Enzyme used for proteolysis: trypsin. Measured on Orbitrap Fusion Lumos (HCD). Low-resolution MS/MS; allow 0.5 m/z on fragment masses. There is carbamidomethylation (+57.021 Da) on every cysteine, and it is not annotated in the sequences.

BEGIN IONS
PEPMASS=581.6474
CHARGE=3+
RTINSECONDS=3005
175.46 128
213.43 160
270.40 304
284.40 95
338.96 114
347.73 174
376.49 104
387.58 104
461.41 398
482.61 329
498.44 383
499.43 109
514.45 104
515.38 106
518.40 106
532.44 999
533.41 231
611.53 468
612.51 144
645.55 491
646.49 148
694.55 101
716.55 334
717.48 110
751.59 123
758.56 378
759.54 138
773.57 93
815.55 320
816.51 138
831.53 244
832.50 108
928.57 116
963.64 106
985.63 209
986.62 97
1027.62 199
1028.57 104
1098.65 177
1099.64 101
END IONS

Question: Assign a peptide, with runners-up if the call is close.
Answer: LRLDLM[+15.9949]GPDALANATR (99%)

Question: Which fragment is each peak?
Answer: 532.44 (y5), 645.55 (y6), 611.53 (b5), 461.41 (y4), 498.44 (b4), 758.56 (b6), 716.55 (y7), 815.55 (b7 or y15(2+)), 270.40 (b2), 831.53 (y8), 533.41 (y5 iso1), 985.63 (y10), 1027.62 (b9), 1098.65 (b10), 646.49 (y6 iso1), 612.51 (b5 iso1), 759.54 (b6 iso1), 928.57 (y9), 717.48 (y7 iso1), 499.43 (b4 iso1), 832.50 (y8 iso1), 515.38 (y5-NH3), 514.45 (b9(2+) or y5-H2O), 1028.57 (b9 iso1), 1099.64 (b10 iso1), 986.62 (y10 iso1)

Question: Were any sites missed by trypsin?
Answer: The enzyme failed to cut after R2, giving a count of 1.

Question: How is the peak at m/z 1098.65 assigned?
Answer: The identity of the m/z 1098.65 peak is b10: the first 10 residues (LRLDLMGPDA), charge 1+.

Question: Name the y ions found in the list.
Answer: y4, y5, y6, y7, y8, y9 and y10.